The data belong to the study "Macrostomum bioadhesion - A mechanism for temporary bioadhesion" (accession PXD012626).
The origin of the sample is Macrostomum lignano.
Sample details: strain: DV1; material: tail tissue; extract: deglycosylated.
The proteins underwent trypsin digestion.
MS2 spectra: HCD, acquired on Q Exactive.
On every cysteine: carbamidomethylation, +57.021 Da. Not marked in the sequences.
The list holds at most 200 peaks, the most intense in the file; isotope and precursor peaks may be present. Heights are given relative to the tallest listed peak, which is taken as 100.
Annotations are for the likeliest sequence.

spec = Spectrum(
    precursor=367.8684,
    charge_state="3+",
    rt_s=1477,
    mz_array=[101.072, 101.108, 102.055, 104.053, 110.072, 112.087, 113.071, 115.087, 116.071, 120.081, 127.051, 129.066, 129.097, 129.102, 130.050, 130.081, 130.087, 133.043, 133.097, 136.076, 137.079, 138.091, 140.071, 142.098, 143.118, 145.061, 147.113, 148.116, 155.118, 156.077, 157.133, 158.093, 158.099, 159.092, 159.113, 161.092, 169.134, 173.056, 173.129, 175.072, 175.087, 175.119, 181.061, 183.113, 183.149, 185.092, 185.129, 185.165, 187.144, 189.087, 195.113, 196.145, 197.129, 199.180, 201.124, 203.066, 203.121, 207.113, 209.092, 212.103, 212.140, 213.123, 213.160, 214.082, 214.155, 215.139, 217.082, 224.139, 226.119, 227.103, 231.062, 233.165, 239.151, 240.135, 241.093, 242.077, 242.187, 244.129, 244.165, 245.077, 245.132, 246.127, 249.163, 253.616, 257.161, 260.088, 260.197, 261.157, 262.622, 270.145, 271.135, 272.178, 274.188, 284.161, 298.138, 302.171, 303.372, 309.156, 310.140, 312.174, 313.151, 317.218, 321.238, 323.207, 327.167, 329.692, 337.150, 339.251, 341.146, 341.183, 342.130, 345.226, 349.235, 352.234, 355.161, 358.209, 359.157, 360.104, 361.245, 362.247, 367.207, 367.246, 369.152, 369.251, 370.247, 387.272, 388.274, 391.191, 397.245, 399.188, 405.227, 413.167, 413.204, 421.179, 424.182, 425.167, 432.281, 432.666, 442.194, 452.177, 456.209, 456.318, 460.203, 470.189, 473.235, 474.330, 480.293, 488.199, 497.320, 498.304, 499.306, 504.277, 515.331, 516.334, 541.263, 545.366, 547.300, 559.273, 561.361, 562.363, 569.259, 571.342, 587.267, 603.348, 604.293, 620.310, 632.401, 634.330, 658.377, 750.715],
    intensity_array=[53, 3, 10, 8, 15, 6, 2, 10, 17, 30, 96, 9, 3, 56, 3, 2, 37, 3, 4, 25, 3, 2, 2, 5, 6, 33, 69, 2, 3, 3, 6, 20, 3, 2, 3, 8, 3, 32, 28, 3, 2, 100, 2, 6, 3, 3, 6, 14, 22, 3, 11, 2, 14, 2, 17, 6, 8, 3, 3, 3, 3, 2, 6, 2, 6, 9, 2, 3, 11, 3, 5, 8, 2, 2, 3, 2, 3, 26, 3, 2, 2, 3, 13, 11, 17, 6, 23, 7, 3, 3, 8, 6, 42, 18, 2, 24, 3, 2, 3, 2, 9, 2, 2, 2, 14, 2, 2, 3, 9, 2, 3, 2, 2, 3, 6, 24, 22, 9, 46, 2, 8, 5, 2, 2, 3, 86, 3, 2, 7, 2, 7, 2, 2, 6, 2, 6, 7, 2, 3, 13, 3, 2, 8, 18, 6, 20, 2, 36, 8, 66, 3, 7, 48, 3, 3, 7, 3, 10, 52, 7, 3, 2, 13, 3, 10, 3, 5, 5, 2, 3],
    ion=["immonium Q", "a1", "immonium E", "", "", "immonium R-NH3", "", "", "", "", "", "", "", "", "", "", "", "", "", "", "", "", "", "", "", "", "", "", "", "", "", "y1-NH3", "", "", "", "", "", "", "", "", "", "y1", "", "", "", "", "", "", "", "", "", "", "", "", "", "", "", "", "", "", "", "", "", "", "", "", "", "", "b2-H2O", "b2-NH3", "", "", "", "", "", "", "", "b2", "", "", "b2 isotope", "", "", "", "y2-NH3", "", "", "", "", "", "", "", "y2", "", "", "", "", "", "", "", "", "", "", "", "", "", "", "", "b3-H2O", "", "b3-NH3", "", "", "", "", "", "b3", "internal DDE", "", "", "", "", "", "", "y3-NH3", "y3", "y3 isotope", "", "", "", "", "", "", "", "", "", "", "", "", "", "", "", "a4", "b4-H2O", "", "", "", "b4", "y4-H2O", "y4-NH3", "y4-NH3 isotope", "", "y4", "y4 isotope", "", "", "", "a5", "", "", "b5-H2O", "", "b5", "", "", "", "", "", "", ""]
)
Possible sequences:
1. KDDEVQLVR (0.99)
Modifications: none; Calculated mass: 1100.5826 Da; Share of listed intensity explained: 35%; Residues the ladder does not order: K1-D2